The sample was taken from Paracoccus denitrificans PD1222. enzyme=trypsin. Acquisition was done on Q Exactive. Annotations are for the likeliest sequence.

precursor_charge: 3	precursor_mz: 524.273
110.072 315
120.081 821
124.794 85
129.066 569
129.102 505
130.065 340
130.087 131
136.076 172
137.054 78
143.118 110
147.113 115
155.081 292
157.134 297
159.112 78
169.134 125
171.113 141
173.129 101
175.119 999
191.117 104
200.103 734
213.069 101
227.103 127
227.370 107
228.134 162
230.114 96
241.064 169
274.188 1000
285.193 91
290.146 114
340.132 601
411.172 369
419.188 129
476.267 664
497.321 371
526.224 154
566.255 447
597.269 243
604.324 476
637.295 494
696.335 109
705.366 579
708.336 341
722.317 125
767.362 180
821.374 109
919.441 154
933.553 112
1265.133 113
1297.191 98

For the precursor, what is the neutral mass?
It comes to 1569.797 Da, via (m/z − 1.00728) × 3.

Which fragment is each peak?
175.12 (y(1)) | 476.27 (y(4)) | 604.32 (y(5)) | 705.37 (y(6)) | 526.22 (b(5)) | 597.27 (b(6)) | 696.34 (b(7)) | 767.36 (b(8))

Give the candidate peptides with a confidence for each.
NPENAAVAVTQGIMR 99%

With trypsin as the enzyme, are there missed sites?
No missed cleavages.

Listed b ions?
b5, b6, b7 and b8.

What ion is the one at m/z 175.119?
That's y(1) at m/z 175.119, in other words the last residue (R), charge 1+.